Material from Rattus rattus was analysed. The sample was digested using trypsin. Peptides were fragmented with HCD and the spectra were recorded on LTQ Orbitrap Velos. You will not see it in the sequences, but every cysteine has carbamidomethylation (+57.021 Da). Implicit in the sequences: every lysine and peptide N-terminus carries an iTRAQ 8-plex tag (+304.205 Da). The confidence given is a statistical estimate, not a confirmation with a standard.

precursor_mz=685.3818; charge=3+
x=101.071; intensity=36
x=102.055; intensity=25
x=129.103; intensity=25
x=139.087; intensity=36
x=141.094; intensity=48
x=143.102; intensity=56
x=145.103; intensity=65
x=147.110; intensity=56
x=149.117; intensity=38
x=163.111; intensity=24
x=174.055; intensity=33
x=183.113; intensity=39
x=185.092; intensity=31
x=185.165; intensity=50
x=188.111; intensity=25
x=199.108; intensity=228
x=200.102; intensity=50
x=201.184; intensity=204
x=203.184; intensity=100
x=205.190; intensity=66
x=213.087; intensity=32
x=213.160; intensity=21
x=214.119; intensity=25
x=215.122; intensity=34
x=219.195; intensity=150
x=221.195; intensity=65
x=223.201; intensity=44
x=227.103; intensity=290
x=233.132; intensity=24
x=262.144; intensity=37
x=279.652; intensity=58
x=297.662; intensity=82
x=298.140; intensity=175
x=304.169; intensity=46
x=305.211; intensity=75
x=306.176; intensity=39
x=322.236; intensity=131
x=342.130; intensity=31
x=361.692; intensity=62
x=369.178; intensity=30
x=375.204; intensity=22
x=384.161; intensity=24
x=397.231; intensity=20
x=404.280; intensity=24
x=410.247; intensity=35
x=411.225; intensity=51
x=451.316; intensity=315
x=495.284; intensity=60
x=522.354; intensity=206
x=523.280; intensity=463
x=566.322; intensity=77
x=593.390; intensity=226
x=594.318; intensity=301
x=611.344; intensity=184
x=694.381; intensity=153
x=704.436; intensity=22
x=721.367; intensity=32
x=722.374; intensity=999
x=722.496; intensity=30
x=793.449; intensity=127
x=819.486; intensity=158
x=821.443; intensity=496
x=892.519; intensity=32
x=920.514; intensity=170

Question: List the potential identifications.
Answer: W[Dioxidation]AQVVLSDPEAAK
Est. probability: 0.90
Alternative assignments: none close

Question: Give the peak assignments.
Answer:
* 451.316 = y1
* 522.354 = y2
* 593.390 = y3
* 819.486 = y5
* 410.247 = y5++
* 523.280 = b1
* 594.318 = b2
* 722.374 = b3
* 821.443 = b4
* 920.514 = b5
* 495.284 = a1
* 566.322 = a2
* 694.381 = a3
* 793.449 = a4
* 892.519 = a5
* 185.092 = internal-DP-CO
* 185.165 = internal-VL-CO
* 199.108 = internal-PE-CO
* 200.102 = internal-AQ
* 213.087 = internal-DP
* 213.160 = internal-VL
* 227.103 = internal-PE
* 298.140 = internal-PEA
* 342.130 = internal-DPE
* 369.178 = internal-PEAA
* 101.071 = immonium Q
* 102.055 = immonium E
* 305.211 = tag ion

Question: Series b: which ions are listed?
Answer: b1, b2, b3, b4 and b5.

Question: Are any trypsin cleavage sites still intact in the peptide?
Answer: None were missed.